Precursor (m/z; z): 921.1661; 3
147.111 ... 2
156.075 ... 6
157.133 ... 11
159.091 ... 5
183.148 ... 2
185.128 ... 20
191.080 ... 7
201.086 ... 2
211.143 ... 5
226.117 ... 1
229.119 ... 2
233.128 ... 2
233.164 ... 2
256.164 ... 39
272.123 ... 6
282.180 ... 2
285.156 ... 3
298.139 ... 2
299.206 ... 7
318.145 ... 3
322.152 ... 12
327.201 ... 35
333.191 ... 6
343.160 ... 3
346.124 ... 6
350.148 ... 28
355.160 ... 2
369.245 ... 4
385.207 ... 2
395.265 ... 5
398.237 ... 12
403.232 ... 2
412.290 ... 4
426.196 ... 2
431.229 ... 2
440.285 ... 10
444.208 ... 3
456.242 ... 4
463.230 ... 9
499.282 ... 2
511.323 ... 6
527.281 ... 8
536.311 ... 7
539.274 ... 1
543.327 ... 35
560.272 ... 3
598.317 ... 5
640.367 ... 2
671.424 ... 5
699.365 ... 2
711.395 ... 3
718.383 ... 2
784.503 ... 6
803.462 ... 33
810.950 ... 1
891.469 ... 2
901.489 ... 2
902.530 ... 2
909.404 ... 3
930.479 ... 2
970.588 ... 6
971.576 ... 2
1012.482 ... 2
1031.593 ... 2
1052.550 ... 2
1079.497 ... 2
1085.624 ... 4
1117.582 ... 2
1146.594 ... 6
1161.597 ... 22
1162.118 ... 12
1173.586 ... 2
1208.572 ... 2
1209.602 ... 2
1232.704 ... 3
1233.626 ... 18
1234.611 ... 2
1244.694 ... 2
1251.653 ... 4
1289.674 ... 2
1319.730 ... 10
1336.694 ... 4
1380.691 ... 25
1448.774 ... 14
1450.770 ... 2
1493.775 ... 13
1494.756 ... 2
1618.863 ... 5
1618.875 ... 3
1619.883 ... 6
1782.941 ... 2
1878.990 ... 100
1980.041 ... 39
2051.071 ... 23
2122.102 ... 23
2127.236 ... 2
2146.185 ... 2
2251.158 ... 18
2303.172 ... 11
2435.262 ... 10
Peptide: AIAALAEAATPYGIESFDSVLKPLWK
Confidence in the match: firm, 99%
Explained intensity: 61%
Backbone bonds with an ion: 20 of 25
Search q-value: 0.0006
Organism: Homo sapiens
Specificity: one end was not made by the enzyme
Labelled peaks: 147.111 = y1, 333.191 = y2, 543.327 = y4, 671.424 = y5, 784.503 = y6, 1085.624 = y9, 1232.704 = y10, 1319.730 = y11, 1448.774 = y12, 1618.875 = y14, 891.469 = y15++, 1878.990 = y16, 1980.041 = y17, 2051.071 = y18, 2122.102 = y19, 2251.158 = y20, 1161.597 = y21++, 2435.262 = y22, 185.128 = b2, 256.164 = b3, 327.201 = b4, 440.285 = b5, 511.323 = b6, 640.367 = b7, 711.395 = b8, 1052.550 = y19-H2O++, 157.133 = a2, 299.206 = a4, 412.290 = a5, 183.148 = internal PL-CO, 201.086 = internal AE, 211.143 = internal PL, 272.123 = internal AEA, 318.145 = internal PYG, 343.160 = internal AEAA, 369.245 = internal IAAL, 385.207 = internal ALAE, 431.229 = internal PYGI, 560.272 = internal PYGIE, 159.091 = immonium W, 1619.883 = y14 isotope

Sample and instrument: Sample source (organism): Homo sapiens. Sample conditions: strain: HCT116; material: cells; treatment: doxorubicin and biotin; dose: doxorubicin 1 µM; biotin 50 µM; time: 24 h; medium: McCoy's 5A with dialyzed FBS; extract: streptavidin enrichment of biotinylated proteins. For digestion, trypsin was used. Measurements were performed with Q Exactive as the instrument. Note that fragments of known charge are reported as if singly charged.